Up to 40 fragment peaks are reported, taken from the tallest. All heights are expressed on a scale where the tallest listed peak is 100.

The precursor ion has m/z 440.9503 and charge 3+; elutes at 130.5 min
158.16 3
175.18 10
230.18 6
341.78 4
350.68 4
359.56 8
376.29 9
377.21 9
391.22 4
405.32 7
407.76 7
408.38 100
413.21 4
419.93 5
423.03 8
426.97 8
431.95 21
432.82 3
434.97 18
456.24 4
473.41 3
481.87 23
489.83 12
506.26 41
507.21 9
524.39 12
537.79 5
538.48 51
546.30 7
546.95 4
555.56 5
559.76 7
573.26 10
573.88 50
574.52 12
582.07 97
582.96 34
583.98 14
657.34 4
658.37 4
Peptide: (tmt)-LK(tmt)DFLAR
Confidence: 50%
Other contenders: (tmt)-LK(tmt)DFIAR, 50%
Mass alone cannot separate the I and L versions.
Ions assigned for the first candidate: 158.16 -> y1-NH3 | 175.18 -> y1 | 408.38 -> b3²⁺ | 434.97 -> p-H2O³⁺ | 481.87 -> b4²⁺ | 489.83 -> y6²⁺ | 506.26 -> y4 | 507.21 -> y4 13C | 538.48 -> b5²⁺ | 573.88 -> b6²⁺

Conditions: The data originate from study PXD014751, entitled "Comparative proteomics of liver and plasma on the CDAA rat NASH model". The biological source of the sample is Rattus norvegicus. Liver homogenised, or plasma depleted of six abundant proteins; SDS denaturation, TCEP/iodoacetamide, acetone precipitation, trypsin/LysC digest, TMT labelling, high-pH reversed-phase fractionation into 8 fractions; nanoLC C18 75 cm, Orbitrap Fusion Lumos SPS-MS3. The sample: strain: Han Wistar (RjHan:WI); time: 12 weeks on diet; diet: CDAA and CSAA animals mixed in one TMT plex. Proteins were digested with trypsin. The fragmentation method was CID, and the measurements were made on Orbitrap Fusion Lumos. Low-resolution MS/MS; allow 0.5 m/z on fragment masses.